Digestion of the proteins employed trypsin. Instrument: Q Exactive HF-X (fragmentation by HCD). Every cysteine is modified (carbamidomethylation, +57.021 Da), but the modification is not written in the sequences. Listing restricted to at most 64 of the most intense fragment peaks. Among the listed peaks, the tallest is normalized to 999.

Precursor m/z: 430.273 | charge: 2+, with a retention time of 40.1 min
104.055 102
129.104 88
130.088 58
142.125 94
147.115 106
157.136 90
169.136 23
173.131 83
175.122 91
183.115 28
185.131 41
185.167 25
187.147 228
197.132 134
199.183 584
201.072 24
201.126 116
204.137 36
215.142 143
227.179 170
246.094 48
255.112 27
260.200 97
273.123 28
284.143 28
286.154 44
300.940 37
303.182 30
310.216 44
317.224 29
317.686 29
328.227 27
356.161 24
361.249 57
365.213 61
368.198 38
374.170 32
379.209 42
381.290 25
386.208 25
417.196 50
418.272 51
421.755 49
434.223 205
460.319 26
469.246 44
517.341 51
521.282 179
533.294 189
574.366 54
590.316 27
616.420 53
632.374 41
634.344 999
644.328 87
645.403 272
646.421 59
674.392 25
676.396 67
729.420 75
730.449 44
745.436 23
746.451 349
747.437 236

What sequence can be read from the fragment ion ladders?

From precursor m/z 430.273 and charge 2+, the neutral mass comes to 858.531 Da.

y ions read from the C-terminal end; the starting point is water plus a proton (19.018):
y1 147.115: +128.097 = K
y2 260.200: +113.085 = L/I
y4 460.319: +200.119 = possibly L/I + S, or T + V (order not shown)
y5 574.366: +114.047 = N
y6 645.403: +71.037 = A
y7 746.451: +101.048 = T
Step from the last y ion to MH+: 113.09 = L/I

So far the sequence reads LTAN[200.119 Da]LK, with masses in place of the unread parts. Any L could be I.

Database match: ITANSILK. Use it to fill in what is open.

200.119: SI, 200.116 by calculation
Peptide mass: 858.517 Da (calculated).

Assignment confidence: confident
Fragment annotation:
  129.10 y1-H2O
  130.09 y1-NH3
  147.12 y1
  187.15 a2
  197.13 b2-H2O
  215.14 b2
  255.11 int. ANS-H2O
  260.20 y2
  273.12 int. ANS
  365.21 y7-NH3++
  374.17 int. TANS
  386.21 int. ANSI
  421.76 parent-NH3++
  460.32 y4
  469.25 b5-H2O
  574.37 y5
  645.40 y6
  729.42 y7-NH3
  746.45 y7